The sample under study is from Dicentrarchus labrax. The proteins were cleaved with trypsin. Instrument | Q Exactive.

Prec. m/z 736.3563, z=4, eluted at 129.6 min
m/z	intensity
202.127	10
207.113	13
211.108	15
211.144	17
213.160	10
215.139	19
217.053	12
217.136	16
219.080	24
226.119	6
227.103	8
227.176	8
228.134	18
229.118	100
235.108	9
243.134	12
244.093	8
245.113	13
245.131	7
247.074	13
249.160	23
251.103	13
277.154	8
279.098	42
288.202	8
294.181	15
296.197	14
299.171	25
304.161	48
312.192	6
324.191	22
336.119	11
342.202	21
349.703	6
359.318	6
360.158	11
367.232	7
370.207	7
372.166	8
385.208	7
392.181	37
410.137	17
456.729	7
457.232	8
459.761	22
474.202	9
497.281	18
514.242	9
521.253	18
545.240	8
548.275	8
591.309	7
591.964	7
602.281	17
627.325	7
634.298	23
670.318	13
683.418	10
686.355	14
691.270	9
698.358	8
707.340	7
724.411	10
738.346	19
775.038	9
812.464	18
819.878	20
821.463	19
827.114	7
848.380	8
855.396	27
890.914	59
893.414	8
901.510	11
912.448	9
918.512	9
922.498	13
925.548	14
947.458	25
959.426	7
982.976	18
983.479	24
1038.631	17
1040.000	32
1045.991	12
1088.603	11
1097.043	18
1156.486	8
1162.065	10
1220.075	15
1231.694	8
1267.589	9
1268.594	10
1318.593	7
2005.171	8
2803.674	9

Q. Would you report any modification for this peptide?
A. The answer is no.

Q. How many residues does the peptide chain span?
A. The peptide is 25 residues long.

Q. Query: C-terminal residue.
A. R (arginine).

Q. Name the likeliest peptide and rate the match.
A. EVIYDMLNALAAYHAPEEPERPEER
Est. probability: 99%

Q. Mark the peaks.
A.
211.11  b2-H2O+
229.12  b2+
299.17  internal LNA
304.16  y2+
324.19  b3-H2O+
342.20  b3+
360.16  internal DML
370.21  internal NALA
372.17  internal AYH
392.18  internal IYD
410.14  internal YDM
456.73  y7++
457.23  y7++ 13C
474.20  internal DMLN
521.25  y8++
602.28  b5-H2O+
634.30  y10++
686.36  y5+
738.35  y12++
775.04  y20+++
819.88  y13++
855.40  y14++
890.91  y15++
912.45  y7+
947.46  y16++
982.98  y17++
983.48  y17++ 13C
1040.00  y18++
1162.07  y20++
1267.59  y10+
1268.59  y10+ 13C

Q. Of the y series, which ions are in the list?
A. y2, y5, y7, y8, y10, y12, y13, y14, y15, y16, y17, y18 and y20.